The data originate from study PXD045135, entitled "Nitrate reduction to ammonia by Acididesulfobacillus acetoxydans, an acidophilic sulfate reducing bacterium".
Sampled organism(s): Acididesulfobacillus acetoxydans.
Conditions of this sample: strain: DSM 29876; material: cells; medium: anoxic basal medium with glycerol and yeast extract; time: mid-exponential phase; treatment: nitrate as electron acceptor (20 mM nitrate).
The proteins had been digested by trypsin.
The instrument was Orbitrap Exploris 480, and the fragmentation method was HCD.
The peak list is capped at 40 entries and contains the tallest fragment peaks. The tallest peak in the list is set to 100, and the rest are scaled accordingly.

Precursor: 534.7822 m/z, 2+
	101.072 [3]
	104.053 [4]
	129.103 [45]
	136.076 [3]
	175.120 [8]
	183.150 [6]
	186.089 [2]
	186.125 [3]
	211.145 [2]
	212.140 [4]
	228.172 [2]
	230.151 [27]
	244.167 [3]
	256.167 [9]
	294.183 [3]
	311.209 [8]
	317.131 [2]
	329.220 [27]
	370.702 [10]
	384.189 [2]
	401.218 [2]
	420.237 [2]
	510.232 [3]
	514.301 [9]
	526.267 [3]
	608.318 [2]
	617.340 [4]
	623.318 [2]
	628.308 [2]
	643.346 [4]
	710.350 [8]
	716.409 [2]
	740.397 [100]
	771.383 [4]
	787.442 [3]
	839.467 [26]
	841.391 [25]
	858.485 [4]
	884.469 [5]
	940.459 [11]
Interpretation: KVMSLYGDR, confident
Elemental formula: C46H77N13O14S; Monoisotopic mass: 1067.5434 Da; Explained intensity: 18%; Backbone bonds with an ion: 6 of 8; Protein: tRNA modification GTPase MnmE (mnmE, A0A8S0XUX2); Protein positions: 320-328; Precursor neutral mass: 1067.550 Da; Residues whose order the peaks leave open: Y6-D8
Peak identities: 104.053: imm(M), 136.076: imm(Y), 175.120: y1, 211.145: b2-NH3, 228.172: b2, 510.232: y4, 526.267: precursor-NH3(2+), 623.318: y5, 710.350: y6, 841.391: y7, 940.459: y8
Another precursor seems to contribute: TKVPELPER/2 at m/z 534.81, with 230.151: b2, 329.220: b3, 401.218: y3, 514.301: y4, 643.346: y5, 740.397: y6, 839.467: y7